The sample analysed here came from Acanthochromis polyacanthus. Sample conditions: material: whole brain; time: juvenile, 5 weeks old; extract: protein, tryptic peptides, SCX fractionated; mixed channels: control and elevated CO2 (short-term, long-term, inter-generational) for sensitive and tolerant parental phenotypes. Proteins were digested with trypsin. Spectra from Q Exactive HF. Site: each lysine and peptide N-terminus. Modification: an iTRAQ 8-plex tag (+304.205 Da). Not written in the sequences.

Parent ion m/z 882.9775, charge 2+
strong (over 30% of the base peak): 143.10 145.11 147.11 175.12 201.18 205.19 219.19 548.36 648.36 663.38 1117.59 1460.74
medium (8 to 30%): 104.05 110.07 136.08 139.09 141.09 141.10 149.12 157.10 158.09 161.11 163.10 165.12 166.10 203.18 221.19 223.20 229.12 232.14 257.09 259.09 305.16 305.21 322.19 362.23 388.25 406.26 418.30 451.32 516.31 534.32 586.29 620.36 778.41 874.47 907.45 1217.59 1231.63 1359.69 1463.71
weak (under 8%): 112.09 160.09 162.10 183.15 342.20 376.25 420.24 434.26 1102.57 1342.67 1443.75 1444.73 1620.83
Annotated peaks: 112.09 (R-NH3 immonium); 158.09 (y1-NH3+); 175.12 (y1+); 305.16 (y2-NH3+); 305.21 (cleaved tag); 322.19 (y2+); 342.20 (int DLI); 406.26 (b1+); 516.31 (b2-H2O+); 534.32 (b2+); 548.36 (y4+); 620.36 (a3+); 648.36 (b3+); 663.38 (y5+); 778.41 (y6+); 874.47 (prec-NH3++); 907.45 (y7+); 1102.57 (b7+); 1117.59 (y9+); 1217.59 (b8+); 1231.63 (y10+); 1342.67 (y11-NH3+); 1359.69 (y11+); 1443.75 (b10+)
Proposed sequence: TQNPIEDDLIFR - very strong
PTMs: only the fixed ones
Chemical formula: C71[13C]7H125N20[15N]O25
Calculated mass: 1763.9361 Da
Precursor error: +2.5 ppm
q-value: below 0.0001
Residues whose order the peaks leave open: P4-I5